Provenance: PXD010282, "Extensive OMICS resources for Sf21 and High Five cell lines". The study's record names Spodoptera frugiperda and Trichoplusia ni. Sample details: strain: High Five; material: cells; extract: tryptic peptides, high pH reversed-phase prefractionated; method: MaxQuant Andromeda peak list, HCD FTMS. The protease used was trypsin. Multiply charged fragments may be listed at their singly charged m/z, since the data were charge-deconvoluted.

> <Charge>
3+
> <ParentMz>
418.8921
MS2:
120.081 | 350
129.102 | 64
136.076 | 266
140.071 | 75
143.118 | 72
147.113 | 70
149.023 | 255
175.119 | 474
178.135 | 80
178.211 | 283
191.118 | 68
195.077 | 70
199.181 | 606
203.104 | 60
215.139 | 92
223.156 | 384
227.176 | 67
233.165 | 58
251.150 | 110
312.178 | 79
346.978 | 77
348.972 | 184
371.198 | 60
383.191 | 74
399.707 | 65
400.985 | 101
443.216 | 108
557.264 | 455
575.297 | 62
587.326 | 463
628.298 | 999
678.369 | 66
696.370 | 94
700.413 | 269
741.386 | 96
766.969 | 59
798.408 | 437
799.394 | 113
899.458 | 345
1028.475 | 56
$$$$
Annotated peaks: y1 +R = 175.119 | y2 +H = 312.178 | y3 +M = 443.216 | y4 +N = 557.264 | y5 +A = 628.298 | y6 +L = 741.386 | y6(2+) = 371.198 | y7 +G = 798.408 | y7(2+) = 399.707 | y8 +T = 899.458 | b2 +LL = 227.176 | a2 = 199.181
Match: LLETGLANMHR (near certain, 99%)
Molecular formula: C53H91N17O16S | Error: -0.5 ppm | Bond coverage: 9 of 10 | Precursor neutral mass: 1253.654 Da | Residues whose order the peaks leave open: none